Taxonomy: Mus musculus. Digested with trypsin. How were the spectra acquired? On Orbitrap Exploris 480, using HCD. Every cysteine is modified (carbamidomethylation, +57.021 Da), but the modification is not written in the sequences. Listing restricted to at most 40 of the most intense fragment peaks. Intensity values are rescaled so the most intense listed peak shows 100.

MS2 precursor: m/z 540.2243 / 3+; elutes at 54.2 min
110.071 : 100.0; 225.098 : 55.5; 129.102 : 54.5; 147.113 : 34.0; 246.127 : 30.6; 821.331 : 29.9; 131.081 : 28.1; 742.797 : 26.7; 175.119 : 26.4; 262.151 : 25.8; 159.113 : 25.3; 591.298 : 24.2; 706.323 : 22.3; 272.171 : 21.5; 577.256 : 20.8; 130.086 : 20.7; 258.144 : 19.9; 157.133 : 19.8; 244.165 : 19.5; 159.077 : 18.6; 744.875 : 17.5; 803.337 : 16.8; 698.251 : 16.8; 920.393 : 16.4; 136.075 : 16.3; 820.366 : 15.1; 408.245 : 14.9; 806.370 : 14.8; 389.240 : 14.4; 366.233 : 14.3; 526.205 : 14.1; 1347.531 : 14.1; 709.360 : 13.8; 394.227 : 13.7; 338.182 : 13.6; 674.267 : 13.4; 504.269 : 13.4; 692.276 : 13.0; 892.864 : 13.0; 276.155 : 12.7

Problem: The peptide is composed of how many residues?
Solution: Length: 14 residues.

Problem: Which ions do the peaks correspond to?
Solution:
147.113 → y1+
276.155 → y2+
389.240 → y3+
504.269 → y4+
591.298 → y5+
706.323 → y6+
820.366 → y7+
225.098 → b2+
526.205 → b4+
698.251 → b6+
129.102 → y1-H2O+
130.086 → y1-NH3+
258.144 → y2-H2O+
803.337 → y7-NH3+
131.081 → int GT-CO
159.077 → int GT
110.071 → H immonium

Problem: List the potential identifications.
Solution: SHWDDGTNDSDLEK [almost certain, 99%]

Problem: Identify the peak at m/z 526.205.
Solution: At m/z 526.205: b4+, corresponding to the first 4 residues (SHWD), charge 1+.

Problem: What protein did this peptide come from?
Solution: Microtubule-associated protein 1A (Map1a, Q9QYR6), residues 2073 to 2086.

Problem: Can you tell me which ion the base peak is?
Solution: At m/z 110.071 the ion is H immonium, which denotes the immonium ion of histidine.